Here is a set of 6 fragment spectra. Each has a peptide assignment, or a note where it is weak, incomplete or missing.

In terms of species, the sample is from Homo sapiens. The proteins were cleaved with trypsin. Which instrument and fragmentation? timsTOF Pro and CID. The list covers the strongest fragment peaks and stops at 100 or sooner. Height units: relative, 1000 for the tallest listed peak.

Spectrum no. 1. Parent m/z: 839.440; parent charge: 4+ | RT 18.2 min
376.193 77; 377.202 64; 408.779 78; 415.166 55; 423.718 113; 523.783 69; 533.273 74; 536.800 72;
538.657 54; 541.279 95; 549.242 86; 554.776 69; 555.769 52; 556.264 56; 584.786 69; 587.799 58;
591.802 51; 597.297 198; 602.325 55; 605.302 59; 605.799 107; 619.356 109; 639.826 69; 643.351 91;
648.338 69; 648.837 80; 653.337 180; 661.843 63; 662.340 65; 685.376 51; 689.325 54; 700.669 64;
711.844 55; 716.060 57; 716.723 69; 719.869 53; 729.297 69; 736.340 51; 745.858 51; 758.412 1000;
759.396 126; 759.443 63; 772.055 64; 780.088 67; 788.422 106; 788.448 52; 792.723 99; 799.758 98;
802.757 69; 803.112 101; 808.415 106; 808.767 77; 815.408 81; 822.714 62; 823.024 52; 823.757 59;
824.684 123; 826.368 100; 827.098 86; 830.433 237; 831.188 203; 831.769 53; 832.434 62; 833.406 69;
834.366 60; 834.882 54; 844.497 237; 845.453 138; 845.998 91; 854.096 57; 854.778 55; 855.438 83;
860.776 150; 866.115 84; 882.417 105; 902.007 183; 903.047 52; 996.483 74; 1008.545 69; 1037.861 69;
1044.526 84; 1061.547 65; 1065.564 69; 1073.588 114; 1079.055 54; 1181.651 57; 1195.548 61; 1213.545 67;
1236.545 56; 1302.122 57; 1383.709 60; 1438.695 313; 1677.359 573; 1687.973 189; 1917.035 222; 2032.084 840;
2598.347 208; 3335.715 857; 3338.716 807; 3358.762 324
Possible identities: no reliable match
Precursor neutral mass: 3353.731 Da

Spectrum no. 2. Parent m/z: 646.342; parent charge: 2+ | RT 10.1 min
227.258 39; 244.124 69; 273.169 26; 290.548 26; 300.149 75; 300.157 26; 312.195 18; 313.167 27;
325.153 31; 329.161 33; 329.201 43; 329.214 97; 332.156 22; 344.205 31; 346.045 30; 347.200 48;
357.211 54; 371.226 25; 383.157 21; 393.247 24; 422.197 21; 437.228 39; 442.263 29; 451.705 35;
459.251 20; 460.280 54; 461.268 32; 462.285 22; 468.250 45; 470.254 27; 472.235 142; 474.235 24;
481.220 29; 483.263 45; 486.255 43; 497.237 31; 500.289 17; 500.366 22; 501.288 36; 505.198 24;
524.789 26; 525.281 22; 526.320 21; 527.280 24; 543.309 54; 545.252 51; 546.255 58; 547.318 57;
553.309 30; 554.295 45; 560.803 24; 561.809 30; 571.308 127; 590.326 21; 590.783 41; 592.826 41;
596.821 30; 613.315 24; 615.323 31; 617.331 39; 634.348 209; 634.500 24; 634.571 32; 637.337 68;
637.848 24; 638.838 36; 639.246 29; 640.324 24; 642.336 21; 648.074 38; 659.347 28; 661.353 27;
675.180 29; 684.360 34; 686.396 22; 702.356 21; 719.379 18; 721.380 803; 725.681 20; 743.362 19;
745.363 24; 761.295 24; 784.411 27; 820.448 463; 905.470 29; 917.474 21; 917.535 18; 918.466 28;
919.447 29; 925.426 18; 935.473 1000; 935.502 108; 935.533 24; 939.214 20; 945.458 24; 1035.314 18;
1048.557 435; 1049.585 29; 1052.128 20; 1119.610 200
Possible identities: unassigned
Precursor neutral mass: 1290.669 Da

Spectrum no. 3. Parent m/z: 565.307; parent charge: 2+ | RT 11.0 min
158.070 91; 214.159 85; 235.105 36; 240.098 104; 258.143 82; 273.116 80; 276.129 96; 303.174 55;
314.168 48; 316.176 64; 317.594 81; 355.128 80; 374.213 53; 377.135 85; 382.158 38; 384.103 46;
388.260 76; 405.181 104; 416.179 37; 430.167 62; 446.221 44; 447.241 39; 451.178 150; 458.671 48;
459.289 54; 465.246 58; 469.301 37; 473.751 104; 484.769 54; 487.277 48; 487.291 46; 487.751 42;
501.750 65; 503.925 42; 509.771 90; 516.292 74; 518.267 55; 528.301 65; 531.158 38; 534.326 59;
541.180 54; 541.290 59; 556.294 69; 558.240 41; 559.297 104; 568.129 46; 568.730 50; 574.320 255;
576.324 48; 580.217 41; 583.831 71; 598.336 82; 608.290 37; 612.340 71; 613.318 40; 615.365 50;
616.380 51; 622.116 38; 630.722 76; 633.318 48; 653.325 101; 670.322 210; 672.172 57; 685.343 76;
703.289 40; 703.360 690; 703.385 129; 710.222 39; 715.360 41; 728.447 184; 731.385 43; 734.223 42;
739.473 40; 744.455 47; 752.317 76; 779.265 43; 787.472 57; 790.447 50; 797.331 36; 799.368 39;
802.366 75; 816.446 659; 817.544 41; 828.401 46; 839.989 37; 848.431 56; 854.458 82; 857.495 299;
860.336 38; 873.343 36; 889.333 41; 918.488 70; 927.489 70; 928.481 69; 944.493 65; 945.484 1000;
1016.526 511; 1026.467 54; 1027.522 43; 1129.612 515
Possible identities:
1) LE(+14.02)GLEDALQK (confidence 85%)
Precursor neutral mass: 1128.599 Da
Peaks accounted for: 388.26 (y3), 459.29 (y4), 574.32 (y5), 703.36 (y6), 816.45 (y7), 1016.53 (y9), 314.17 (b3), 556.29 (b5), 258.14 (y2-NH3), 685.34 (y6-H2O), 653.33 (b6-H2O), 528.30 (a5), 1129.61 (prec)

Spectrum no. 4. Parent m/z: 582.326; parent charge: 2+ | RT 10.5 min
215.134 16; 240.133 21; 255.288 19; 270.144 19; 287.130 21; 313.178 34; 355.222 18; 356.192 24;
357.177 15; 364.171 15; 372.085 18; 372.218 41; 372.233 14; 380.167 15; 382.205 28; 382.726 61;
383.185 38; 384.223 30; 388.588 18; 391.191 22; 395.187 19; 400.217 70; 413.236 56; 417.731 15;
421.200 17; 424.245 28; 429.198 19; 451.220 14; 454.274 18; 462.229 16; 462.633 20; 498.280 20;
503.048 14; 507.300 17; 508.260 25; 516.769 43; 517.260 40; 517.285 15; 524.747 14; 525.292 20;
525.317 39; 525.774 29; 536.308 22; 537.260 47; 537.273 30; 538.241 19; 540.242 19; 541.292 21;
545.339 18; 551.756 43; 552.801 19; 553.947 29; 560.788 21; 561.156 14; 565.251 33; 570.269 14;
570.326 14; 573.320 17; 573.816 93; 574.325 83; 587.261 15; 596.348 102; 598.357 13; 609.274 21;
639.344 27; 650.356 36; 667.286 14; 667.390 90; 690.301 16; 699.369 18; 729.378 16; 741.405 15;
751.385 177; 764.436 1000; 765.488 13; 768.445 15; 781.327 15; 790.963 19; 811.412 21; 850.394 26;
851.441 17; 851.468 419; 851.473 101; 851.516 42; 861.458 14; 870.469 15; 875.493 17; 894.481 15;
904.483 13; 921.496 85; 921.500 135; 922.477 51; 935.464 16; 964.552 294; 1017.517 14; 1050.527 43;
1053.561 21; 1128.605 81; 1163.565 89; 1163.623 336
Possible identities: unidentified
Precursor neutral mass: 1162.637 Da

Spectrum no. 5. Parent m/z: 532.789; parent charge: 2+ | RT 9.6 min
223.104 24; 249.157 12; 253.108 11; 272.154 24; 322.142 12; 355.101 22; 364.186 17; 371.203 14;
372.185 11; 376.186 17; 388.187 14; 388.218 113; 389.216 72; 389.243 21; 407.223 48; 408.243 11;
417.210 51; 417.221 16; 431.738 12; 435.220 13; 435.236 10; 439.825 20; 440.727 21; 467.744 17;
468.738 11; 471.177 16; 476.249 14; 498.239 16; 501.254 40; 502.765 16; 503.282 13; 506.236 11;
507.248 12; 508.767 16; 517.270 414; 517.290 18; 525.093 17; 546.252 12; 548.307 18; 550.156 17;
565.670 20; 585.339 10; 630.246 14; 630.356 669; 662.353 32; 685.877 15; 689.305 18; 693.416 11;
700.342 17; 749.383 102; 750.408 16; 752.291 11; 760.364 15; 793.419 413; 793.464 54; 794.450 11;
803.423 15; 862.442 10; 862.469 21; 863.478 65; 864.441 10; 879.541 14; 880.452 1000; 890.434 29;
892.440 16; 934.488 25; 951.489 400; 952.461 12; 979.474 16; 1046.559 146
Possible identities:
1) LASYLENVR (confidence 90%)
Precursor neutral mass: 1063.563 Da
Peaks accounted for: 517.27 (y4), 630.36 (y5), 793.42 (y6), 880.45 (y7), 440.73 (y7++), 951.49 (y8), 476.25 (y8++), 435.22 (b4), 548.31 (b5), 371.20 (y3-NH3), 862.44 (y7-H2O), 417.21 (b4-H2O), 322.14 (int(ASY)), 364.19 (int(SYL))

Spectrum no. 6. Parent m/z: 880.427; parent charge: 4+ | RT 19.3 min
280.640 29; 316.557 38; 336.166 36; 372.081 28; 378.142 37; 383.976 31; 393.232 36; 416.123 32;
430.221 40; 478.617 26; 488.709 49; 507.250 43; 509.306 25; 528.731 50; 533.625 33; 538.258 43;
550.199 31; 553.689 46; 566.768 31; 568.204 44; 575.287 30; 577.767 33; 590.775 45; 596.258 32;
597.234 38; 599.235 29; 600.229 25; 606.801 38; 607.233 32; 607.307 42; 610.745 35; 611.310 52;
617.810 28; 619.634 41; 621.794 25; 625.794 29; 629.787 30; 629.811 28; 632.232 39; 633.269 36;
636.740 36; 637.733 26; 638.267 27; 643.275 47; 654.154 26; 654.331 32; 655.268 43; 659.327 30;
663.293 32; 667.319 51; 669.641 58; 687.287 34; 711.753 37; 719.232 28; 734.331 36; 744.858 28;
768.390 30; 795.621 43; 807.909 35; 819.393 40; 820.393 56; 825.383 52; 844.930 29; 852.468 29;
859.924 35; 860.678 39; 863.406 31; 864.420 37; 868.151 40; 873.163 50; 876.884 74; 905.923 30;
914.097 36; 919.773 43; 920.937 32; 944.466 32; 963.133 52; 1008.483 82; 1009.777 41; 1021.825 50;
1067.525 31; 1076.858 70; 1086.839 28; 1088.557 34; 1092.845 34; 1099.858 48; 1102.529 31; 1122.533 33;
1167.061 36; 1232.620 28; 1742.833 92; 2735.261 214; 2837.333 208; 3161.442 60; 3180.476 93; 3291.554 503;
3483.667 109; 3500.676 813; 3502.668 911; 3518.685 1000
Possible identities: unidentified
Precursor neutral mass: 3517.679 Da